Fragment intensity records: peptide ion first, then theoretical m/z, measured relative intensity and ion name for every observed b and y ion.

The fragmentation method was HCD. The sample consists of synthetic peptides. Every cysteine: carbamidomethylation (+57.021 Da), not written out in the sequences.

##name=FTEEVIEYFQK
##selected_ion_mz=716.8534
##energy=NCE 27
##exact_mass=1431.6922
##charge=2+
#ProductMz RA ion
147.113 10 y1
249.123 44 b2
275.171 12 y2
378.166 11 b3
422.240 26 y3
463.753 2 y7²⁺
507.209 31 b4
585.303 43 y4
592.795 2 y9²⁺
606.277 15 b5
643.319 2 y10²⁺
714.346 60 y5
719.361 4 b6
827.430 100 y6
848.404 3 b7
926.498 52 y7
1011.467 2 b8
1055.541 44 y8
1184.583 66 y9
1285.631 15 y10
END

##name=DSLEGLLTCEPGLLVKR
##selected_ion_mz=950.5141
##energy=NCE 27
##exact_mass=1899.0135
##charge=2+
#ProductMz RA ion
175.119 21 y1
203.066 5 b2
303.214 15 y2
316.150 9 b3
402.282 15 y3
445.193 11 b4
502.214 26 b5
515.366 12 y4
586.826 7 y10²⁺
615.298 48 b6
643.368 20 y11²⁺
685.472 3 y6
699.911 12 y12²⁺
728.421 58 y13²⁺
782.525 85 y7
792.943 30 y14²⁺
829.430 14 b8
849.485 18 y15²⁺
893.001 32 y16²⁺
911.567 26 y8
989.461 3 b9
1071.598 48 y9
1118.503 9 b10
1172.646 100 y10
1285.730 55 y11
1398.814 5 y12
1455.835 11 y13
END

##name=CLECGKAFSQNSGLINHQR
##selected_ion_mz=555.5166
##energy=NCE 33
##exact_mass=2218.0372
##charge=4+
#ProductMz RA ion
175.119 17 y1
220.622 9 y3²⁺
274.122 37 b2
277.643 13 y4²⁺
303.178 26 y2
334.185 17 y5²⁺
390.727 9 y6²⁺
403.165 21 b3
410.178 3 b7²⁺
419.238 13 y7²⁺
440.236 33 y3
462.754 19 y8²⁺
483.712 2 b8²⁺
519.776 18 y9²⁺
527.228 4 b9²⁺
552.957 6 y15³⁺
554.279 100 y4
563.195 3 b4
583.805 5 y10²⁺
591.258 3 b10²⁺
606.301 16 y16³⁺
620.217 3 b5
627.321 25 y11²⁺
648.279 4 b11²⁺
649.315 15 y17³⁺
667.363 70 y5
687.009 6 y18³⁺
700.855 17 y12²⁺
720.306 3 b13²⁺
736.374 16 y13²⁺
748.312 3 b6
780.448 15 y6
800.421 2 y14²⁺
819.349 6 b7
828.932 9 y15²⁺
837.469 37 y7
908.947 3 y16²⁺
924.501 23 y8
966.417 3 b8
1038.544 15 y9
1253.635 1 y11
END

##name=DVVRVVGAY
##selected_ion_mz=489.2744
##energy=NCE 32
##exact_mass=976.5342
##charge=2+
#ProductMz RA ion
182.081 100 y1
215.103 11 b2
253.118 11 y2
310.140 3 y3
314.171 1 b3
470.272 18 b4
569.341 20 b5
664.378 15 y6
668.409 29 b6
725.430 57 b7
763.446 54 y7
796.468 72 b8
END

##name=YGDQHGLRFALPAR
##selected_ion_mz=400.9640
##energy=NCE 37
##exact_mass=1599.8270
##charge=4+
#ProductMz RA ion
172.108 7 y3²⁺
175.119 57 y1
246.156 8 y2
343.209 50 y3
379.893 19 y10³⁺
415.753 6 y7²⁺
456.293 12 y4
472.295 9 y8²⁺
479.928 3 y13³⁺
500.806 100 y9²⁺
527.330 15 y5
569.336 45 y10²⁺
633.365 9 y11²⁺
674.398 18 y6
END

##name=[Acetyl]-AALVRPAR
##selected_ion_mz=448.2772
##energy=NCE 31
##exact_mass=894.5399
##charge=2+
#ProductMz RA ion
175.119 100 y1
185.092 54 b2
250.159 6 y4²⁺
298.176 86 b3
299.693 7 y5²⁺
343.209 93 y3
356.235 15 y6²⁺
391.753 23 y7²⁺
397.245 19 b4
499.310 11 y4
553.346 39 b5
598.378 18 y5
711.462 5 y6
721.436 53 b7
END

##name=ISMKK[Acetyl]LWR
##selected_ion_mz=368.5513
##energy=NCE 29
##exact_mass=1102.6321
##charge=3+
#ProductMz RA ion
175.119 23 y1
201.123 5 b2
361.198 27 y2
386.745 75 y5²⁺
452.265 32 y6²⁺
474.282 45 y3
495.781 85 y7²⁺
630.364 7 b5
644.388 100 y4
772.483 78 y5
END

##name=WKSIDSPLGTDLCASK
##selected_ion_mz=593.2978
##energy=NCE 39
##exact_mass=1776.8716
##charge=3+
#ProductMz RA ion
147.113 26 y1
234.145 39 y2
305.182 46 y3
315.182 15 b2
402.214 11 b3
407.708 10 b7²⁺
465.213 76 y4
515.298 5 b4
531.268 14 y10²⁺
578.297 52 y5
630.325 8 b5
693.324 36 y6
717.357 48 b6
794.371 18 y7
814.409 2 b7
851.393 100 y8
964.477 19 y9
984.515 3 b9
1061.530 4 y10
END

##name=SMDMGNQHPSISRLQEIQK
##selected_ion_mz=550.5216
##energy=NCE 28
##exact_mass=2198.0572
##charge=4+
#ProductMz RA ion
147.113 5 y1
219.080 19 b2
275.171 1 y2
334.107 12 b3
388.255 1 y3
433.586 1 y11³⁺
559.973 3 y14³⁺
578.980 30 y15³⁺
601.349 2 y10²⁺
622.660 30 y16³⁺
645.357 1 y5
649.875 28 y11²⁺
661.002 100 y17³⁺
704.682 4 y18³⁺
718.404 11 y12²⁺
782.434 3 y13²⁺
839.455 2 y14²⁺
867.966 9 y15²⁺
END

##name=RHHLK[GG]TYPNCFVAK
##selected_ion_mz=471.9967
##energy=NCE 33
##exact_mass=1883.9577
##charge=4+
#ProductMz RA ion
147.113 72 y1
216.117 8 b3²⁺
218.150 100 y2
272.659 13 b4²⁺
294.167 36 b2
312.662 17 y5²⁺
317.218 78 y3
350.858 5 b7³⁺
393.728 18 b5²⁺
418.210 16 y7²⁺
421.223 10 b9³⁺
431.226 66 b3
444.252 21 b6²⁺
464.287 61 y4
474.567 12 b10³⁺
525.783 89 b7²⁺
544.310 45 b4
624.317 71 y5
631.331 17 b9²⁺
738.360 33 y6
786.448 11 b5
835.413 10 y7
1050.559 17 b7
END

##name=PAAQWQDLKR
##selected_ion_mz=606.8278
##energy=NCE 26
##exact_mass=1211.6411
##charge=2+
#ProductMz RA ion
169.097 38 b2
175.119 41 y1
240.134 32 b3
368.193 32 b4
416.298 22 y3
487.264 10 y7²⁺
522.783 85 y8²⁺
531.325 17 y4
554.272 23 b5
558.301 62 y9²⁺
659.383 39 y5
682.331 6 b6
797.358 27 b7
845.463 100 y6
973.521 36 y7
1038.537 11 b9
1044.558 52 y8
1115.596 21 y9
END

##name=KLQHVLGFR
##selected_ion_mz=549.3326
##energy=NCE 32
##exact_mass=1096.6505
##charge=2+
#ProductMz RA ion
175.119 40 y1
242.186 12 b2
322.187 4 y2
364.714 24 y6²⁺
370.245 16 b3
379.209 32 y3
428.743 20 y7²⁺
485.285 32 y8²⁺
492.293 44 y4
507.304 12 b4
591.361 56 y5
606.372 12 b5
719.456 4 b6
728.420 100 y6
856.479 76 y7
923.546 8 b8
969.563 44 y8
END